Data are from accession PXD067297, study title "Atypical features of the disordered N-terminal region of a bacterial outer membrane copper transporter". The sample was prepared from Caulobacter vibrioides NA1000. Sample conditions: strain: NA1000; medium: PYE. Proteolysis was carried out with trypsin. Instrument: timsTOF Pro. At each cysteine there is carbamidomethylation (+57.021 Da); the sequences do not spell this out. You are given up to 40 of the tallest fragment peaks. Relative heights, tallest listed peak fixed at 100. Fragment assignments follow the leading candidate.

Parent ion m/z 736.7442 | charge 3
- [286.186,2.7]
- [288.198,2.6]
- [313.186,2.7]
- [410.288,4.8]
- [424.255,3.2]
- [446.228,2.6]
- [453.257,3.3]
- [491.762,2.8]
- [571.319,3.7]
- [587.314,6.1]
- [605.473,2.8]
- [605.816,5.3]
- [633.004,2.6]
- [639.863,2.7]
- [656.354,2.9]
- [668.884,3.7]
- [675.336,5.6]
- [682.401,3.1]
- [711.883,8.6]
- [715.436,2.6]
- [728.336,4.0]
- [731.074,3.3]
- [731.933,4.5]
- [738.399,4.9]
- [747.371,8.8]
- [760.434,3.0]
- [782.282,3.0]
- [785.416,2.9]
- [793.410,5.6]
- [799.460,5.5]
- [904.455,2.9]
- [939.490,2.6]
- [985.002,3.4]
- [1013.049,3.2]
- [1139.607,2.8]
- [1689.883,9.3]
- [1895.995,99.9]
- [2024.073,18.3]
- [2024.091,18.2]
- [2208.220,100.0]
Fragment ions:
288.20,y2
675.34,y7
491.76,y10++
605.82,y12++
711.88,y14++
793.41,y15++
1896.00,y19
2024.09,y20
682.40,b13++
731.93,b14++
939.49,y19-H2O++
731.07,precursor-NH3+++
2208.22,precursor
587.31,int PGGVYL
Proposed peptide: ALKPGGVYLVLDHVADAGSGLR
P(correct): 90%
Mods: none; Theoretical neutral mass: 2207.2063 Da; Intensity explained: 70%; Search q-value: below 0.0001; From protein: Methyltransferase (CCNA_01415, A0A0H3C813); Location: 181-202; Neutral mass: 2207.211 Da